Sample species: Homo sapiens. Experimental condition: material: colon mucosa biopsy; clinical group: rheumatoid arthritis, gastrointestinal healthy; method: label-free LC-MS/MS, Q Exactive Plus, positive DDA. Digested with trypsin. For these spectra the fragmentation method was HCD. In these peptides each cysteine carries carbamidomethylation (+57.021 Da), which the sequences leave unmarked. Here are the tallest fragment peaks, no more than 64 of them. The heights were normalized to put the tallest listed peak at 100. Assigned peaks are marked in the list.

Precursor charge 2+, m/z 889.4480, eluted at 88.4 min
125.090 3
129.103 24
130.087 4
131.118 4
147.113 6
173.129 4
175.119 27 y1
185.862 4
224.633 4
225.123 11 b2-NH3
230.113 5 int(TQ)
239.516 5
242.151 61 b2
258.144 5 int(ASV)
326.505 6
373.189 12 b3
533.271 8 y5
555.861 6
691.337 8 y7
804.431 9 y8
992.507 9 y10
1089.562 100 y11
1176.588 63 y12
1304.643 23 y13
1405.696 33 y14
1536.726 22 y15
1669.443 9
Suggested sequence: IQMTQSPSTLSASVGDR
How sure: confident
Mods: none
Precursor error: +7.8 ppm
Explained intensity: 83%
Backbone bonds with an ion: 10 of 16
Precursor neutral mass: 1776.881 Da
Stretches of unproven order: I1-Q2, S8-T9, S11-A12, S13-D16